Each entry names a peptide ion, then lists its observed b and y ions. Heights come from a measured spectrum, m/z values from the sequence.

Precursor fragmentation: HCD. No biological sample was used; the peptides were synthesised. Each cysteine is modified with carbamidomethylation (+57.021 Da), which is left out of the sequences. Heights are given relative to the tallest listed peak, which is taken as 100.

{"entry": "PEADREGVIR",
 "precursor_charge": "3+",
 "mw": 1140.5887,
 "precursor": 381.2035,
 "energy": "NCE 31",
 "ms2": [[175.119, 34, "y1"], [227.103, 4, "b2"], [288.203, 5, "y2"], [298.140, 1, "b3"], [365.222, 20, "y6(2+)"], [387.271, 2, "y3"], [422.735, 8, "y7(2+)"], [444.293, 8, "y4"], [458.254, 58, "y8(2+)"], [522.775, 100, "y9(2+)"], [573.336, 8, "y5"]]}

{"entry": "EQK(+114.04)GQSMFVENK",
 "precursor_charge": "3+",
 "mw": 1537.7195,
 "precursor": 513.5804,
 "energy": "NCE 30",
 "ms2": [[147.113, 7, "y1"], [245.137, 4, "y4(2+)"], [258.108, 4, "b2"], [261.156, 35, "y2"], [318.671, 9, "y5(2+)"], [343.167, 3, "b5(2+)"], [384.191, 3, "y6(2+)"], [386.683, 1, "b6(2+)"], [390.198, 28, "y3"], [489.267, 50, "y4"], [500.246, 4, "b3"], [520.247, 3, "y9(2+)"], [636.335, 100, "y5"], [641.316, 8, "y10(2+)"], [685.326, 2, "b5"], [767.376, 22, "y6"], [772.358, 4, "b6"], [854.408, 22, "y7"], [903.399, 3, "b7"], [1039.488, 2, "y9"]]}

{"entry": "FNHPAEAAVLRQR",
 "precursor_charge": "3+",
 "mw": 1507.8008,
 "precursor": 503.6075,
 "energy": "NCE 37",
 "ms2": [[175.119, 7, "y1"], [262.119, 2, "b2"], [303.178, 2, "y2"], [399.178, 6, "b3"], [407.256, 10, "y7(2+)"], [471.778, 4, "y8(2+)"], [507.296, 13, "y9(2+)"], [555.823, 100, "y10(2+)"], [624.352, 6, "y11(2+)"], [671.431, 1, "y5"], [681.373, 1, "y12(2+)"], [742.468, 2, "y6"], [813.505, 1, "y7"], [942.548, 2, "y8"], [1013.585, 2, "y9"]]}

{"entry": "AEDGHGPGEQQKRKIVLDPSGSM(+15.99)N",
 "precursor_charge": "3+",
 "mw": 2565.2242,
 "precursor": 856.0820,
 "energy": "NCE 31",
 "ms2": [[133.061, 10, "y1"], [201.087, 3, "b2"], [280.096, 29, "y2"], [367.128, 11, "y3"], [424.150, 5, "y4"], [510.194, 20, "b5"], [511.182, 7, "y5"], [567.216, 19, "b6"], [608.234, 56, "y6"], [723.261, 5, "y7"], [759.874, 4, "b14(2+)"], [816.416, 7, "b15(2+)"], [836.345, 2, "y8"], [865.950, 12, "b16(2+)"], [922.492, 18, "b17(2+)"], [923.478, 9, "y16(2+)"], [978.391, 2, "b10"], [980.006, 100, "b18(2+)"], [1000.515, 6, "y18(2+)"], [1028.532, 3, "b19(2+)"], [1029.026, 11, "y19(2+)"], [1072.048, 10, "b20(2+)"], [1100.559, 14, "b21(2+)"], [1144.075, 11, "b22(2+)"]]}

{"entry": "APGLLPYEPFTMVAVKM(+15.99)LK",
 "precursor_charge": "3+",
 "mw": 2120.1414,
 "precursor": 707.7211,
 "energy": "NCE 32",
 "ms2": [[147.113, 28, "y1"], [169.097, 20, "b2"], [226.119, 44, "b3"], [260.197, 16, "y2"], [268.167, 66, "y4(2+)"], [339.203, 48, "b4"], [402.754, 14, "y7(2+)"], [452.287, 34, "b5"], [535.327, 30, "y4"], [634.396, 15, "y5"], [640.859, 47, "y11(2+)"], [705.433, 46, "y6"], [804.501, 30, "y7"], [835.438, 100, "y14(2+)"], [841.445, 38, "b8"], [891.980, 23, "y15(2+)"], [935.542, 15, "y8"], [1036.589, 26, "y9"], [1280.711, 88, "y11"]]}

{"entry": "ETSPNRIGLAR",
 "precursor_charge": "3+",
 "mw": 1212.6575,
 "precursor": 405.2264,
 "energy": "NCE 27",
 "ms2": [[175.119, 6, "y1"], [231.098, 2, "b2"], [246.156, 4, "y2"], [343.227, 5, "y6(2+)"], [359.240, 4, "y3"], [400.248, 27, "y7(2+)"], [416.262, 21, "y4"], [448.775, 100, "y8(2+)"], [492.291, 64, "y9(2+)"], [529.346, 5, "y5"], [542.815, 11, "y10(2+)"]]}

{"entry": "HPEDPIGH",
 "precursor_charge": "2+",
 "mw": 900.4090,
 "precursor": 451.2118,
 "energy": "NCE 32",
 "ms2": [[156.077, 100, "y1"], [213.098, 76, "y2"], [235.119, 43, "b2"], [382.682, 26, "y7(2+)"], [423.235, 42, "y4"], [479.188, 18, "b4"], [538.262, 13, "y5"], [576.241, 6, "b5"], [667.305, 8, "y6"], [689.325, 5, "b6"], [746.347, 20, "b7"], [764.357, 33, "y7"]]}